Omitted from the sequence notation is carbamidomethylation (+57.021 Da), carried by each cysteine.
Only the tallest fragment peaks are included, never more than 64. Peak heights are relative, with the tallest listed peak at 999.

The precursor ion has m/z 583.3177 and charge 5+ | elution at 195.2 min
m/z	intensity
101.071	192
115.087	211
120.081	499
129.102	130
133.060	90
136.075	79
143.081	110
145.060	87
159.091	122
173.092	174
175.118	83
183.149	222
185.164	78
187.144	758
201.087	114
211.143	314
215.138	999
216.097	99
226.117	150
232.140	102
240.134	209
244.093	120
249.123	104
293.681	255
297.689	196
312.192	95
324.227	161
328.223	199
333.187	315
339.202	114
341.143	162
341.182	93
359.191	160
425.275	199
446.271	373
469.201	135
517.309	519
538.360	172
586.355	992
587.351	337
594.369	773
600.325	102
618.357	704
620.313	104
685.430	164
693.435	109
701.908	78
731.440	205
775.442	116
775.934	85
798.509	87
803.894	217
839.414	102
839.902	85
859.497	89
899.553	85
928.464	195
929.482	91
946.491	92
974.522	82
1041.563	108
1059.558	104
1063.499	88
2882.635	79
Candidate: TIIPLISQCTPKVDFPQDQLTALTGR
Assignment confidence: 0.99
Not ruled out: none found
Modified residues: only the fixed ones; Chemical formula: C129H214N34O40S; Calculated monoisotopic mass: 2911.5477 Da; Explained intensity: 53%; Bonds covered: 14 of 25; Protein match: Malate dehydrogenase, mitochondrial (MDH2, P40926); Position in protein: 204-229; Organism: Homo sapiens; Precursor neutral mass: 2911.552 Da; Order taken from the database: T1-I2, I6-F15, P16-Q17
Labelled peaks: immonium Q (101.071), immonium F (120.081), int(TA) (173.092), y1 (175.118), int(IP-CO) (183.149), a2 (187.144), int(IP) (211.143), b2 (215.138), int(SQ) (216.097), int(PQ) (226.117), y2 (232.140), int(QD) (244.093), int(IIP) (324.227), b3 (328.223), y3 (333.187), int(PQD) (341.143), b4 (425.275), y4 (446.271), int(PQDQ) (469.201), y5 (517.309), b5 (538.360), y11^2+ (600.325), y6 (618.357), y7 (731.440), y8 (859.497), y9 (974.522)

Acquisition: This one is from Homo sapiens. Recorded for this sample: material: prostate tissue (FFPE radical prostatectomy); extract: whole cell protein extract, SAX fractionated; method: Super-SILAC spike-in reference, Q Exactive. Protein digestion was performed with trypsin. The fragmentation method was HCD.